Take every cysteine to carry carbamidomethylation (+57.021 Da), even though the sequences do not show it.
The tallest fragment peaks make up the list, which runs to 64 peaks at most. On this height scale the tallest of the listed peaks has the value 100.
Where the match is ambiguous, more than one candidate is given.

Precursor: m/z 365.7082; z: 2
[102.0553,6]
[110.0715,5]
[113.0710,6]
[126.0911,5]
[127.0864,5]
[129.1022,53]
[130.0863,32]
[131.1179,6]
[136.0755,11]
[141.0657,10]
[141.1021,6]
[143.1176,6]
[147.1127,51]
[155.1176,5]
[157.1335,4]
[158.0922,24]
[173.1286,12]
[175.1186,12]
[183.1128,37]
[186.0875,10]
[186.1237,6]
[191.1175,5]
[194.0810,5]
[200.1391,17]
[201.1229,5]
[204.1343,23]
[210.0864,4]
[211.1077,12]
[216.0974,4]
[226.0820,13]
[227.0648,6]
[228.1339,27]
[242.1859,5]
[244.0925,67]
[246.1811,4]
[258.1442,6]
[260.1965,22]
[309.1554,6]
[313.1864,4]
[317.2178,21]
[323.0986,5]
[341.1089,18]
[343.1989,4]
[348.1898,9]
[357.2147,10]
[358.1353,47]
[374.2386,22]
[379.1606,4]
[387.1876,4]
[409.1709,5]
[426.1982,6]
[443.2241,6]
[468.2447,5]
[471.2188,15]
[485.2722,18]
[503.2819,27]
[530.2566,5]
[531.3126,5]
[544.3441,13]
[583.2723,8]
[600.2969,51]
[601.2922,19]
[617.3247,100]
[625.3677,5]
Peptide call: DQLGGLK (fairly high)
Error: -0.4 ppm
Intensity explained: 36%
Bonds covered: 5 of 6
From protein: E3 ubiquitin-protein ligase HERC2 (HERC2, O95714)
Protein positions: 2970-2976
Protein's organism: Homo sapiens
Measured neutral mass: 729.402 Da
What each peak is: b2 = 244.0925, y1-H2O = 129.1022, y1 = 147.1127, y1-NH3 = 130.0863, internal LGG = 228.1339, y2 = 260.1965, y4 = 374.2386, y3 = 317.2178, b5 = 471.2188, b2-H2O = 226.0820, y4-NH3 = 357.2147, a5 = 443.2241, b2-NH3 = 227.0648, y2-H2O = 242.1859, a2 = 216.0974

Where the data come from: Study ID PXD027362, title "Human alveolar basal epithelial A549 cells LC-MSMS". Sample origin: Homo sapiens. The sample: strain: A549; material: cell lysate. Proteolysis: trypsin. The measurements used Q Exactive HF as the mass spectrometer and HCD for fragmentation.